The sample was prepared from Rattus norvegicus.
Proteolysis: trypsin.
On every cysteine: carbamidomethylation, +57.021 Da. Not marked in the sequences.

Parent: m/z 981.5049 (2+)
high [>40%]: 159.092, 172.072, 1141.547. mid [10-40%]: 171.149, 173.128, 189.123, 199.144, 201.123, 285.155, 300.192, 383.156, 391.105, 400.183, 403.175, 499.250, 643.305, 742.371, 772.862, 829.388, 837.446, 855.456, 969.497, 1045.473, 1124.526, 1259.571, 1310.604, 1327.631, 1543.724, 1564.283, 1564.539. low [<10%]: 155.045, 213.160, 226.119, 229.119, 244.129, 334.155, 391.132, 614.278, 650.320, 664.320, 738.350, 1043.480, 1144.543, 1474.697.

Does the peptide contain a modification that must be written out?
No modifications to list.

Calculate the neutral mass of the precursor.
Applying (m/z − 1.00728) × 2 yields 1960.995 Da.

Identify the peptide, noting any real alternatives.
GNLDVDKLNGDWFSIVVA, 99%

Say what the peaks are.
155.045 [b2-17], 159.092 [Imm-W], 171.149 [internal VV-28], 172.072 [b2], 173.128 [internal SI-28], 189.123 [y2], 199.144 [internal VV], 201.123 [internal SI], 213.160 [internal IV], 229.119 [internal LD], 244.129 [internal DK], 285.155 [b3], 300.192 [internal SIV], 334.155 [internal WF], 383.156 [b4-17], 400.183 [b4], 499.250 [b5], 614.278 [b6], 664.320 [b12^2], 742.371 [b7], 829.388 [b15-17^2], 837.446 [b8-18], 855.456 [b8], 969.497 [b9], 1124.526 [b11-17], 1141.547 [b11], 1310.604 [b12-17], 1327.631 [b12], 1474.697 [b13], 1543.724 [b14-18]

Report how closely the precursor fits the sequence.
That is an error of +3.0 ppm, since the calculated m/z is 981.5020.

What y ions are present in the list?
y2.

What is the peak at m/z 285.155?
m/z 285.155 is due to b3, that is, the first 3 residues (GNL), charge 1+.